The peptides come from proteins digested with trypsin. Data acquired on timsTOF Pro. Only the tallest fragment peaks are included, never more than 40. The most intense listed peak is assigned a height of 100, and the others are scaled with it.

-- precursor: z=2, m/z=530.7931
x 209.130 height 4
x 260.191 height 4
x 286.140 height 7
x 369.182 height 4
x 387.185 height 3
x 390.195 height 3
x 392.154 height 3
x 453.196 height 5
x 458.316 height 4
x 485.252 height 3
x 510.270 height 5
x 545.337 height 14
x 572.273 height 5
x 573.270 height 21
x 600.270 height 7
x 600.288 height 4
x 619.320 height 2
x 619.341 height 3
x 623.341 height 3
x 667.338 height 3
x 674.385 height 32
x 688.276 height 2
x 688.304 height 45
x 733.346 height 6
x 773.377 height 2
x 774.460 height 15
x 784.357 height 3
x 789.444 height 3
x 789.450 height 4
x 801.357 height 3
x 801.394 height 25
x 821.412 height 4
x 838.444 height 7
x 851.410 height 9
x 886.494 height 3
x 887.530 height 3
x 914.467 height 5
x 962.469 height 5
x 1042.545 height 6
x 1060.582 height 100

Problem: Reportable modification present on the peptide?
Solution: No, there is none to report.

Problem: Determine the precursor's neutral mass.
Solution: Using (m/z − 1.00728) × 2, the mass is 1059.572 Da.

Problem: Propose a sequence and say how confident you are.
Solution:
1. RDPFGDLIK, probability 99%

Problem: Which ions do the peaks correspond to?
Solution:
- 286.140: GDL internal
- 369.182: b3
- 545.337: y5
- 573.270: b5
- 674.385: y6-H2O
- 688.304: b6
- 784.357: b7-NH3
- 789.450: y7
- 801.394: b7
- 914.467: b8
- 1060.582: p

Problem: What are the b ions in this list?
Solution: b3, b5, b6, b7 and b8.

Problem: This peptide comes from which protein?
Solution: Non-motile and phage-resistance protein (pleC, P37894), residues 748 to 756.

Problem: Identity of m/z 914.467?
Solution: The ion b8 accounts for m/z 914.467: the first 8 residues (RDPFGDLI), charge 1+.

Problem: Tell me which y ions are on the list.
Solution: y5 and y7.